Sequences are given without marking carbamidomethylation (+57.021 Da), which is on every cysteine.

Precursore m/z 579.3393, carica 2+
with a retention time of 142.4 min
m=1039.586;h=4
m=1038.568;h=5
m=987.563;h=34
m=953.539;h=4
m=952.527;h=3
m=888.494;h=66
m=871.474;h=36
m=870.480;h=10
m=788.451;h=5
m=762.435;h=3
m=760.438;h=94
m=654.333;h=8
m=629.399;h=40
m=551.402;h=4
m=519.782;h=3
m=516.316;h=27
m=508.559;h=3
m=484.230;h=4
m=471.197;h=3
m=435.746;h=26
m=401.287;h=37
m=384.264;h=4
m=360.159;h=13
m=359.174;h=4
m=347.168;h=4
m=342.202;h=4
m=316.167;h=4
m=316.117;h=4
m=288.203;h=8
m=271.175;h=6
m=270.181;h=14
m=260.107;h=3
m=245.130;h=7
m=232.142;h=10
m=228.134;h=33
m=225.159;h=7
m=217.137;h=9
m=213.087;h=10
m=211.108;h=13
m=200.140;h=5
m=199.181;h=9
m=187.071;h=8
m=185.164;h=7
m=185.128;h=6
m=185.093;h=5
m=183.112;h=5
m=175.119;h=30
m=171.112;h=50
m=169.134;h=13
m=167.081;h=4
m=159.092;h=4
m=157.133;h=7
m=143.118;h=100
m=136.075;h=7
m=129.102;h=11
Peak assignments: y1+ +R 175.119 | y2+ +L 288.203 | y3+ +L 401.287 | y4+ +D 516.316 | y5+ +L 629.399 | y6+ +M 760.438 | y7+ +Q 888.494 | y8+ +V 987.563 | b2+ +GI 171.112 | b3+ +V 270.181 | b8+ 870.480 | y2-NH3+ 271.175 | y3-NH3+ 384.264 | y7-NH3+ 871.474 | y7-H2O++ 435.746 | a2+ 143.118 | int. VQ-CO 200.140 | int. ML-CO 217.137 | int. VQ 228.134 | int. ML 245.130 | int. QM 260.107 | int. LDL 342.202 | int. VQM 359.174 | int. MLD 360.159
Best candidate: GIVQMLDLLR 99%
Modified residues: none; Explained intensity: 78%; Bonds covered: 8 of 9; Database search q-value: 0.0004; From protein: S-adenosylmethionine synthase (metK, Q1LS34); Residues: 342-351; Taxon: Cupriavidus metallidurans; Neutral mass: 1156.664 Da; Order not fixed by the main ion series: G1-I2

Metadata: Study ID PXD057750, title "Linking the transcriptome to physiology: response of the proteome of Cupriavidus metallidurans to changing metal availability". The sample is from Cupriavidus metallidurans CH34. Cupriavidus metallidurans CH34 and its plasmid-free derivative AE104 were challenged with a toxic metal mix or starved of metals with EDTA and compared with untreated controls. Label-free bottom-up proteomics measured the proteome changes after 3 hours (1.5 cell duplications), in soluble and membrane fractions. The sample: medium: Tris-buffered mineral salt medium with sodium gluconate. The proteins had been digested by trypsin. Note that the data were acquired on Orbitrap Exploris 480 with HCD fragmentation.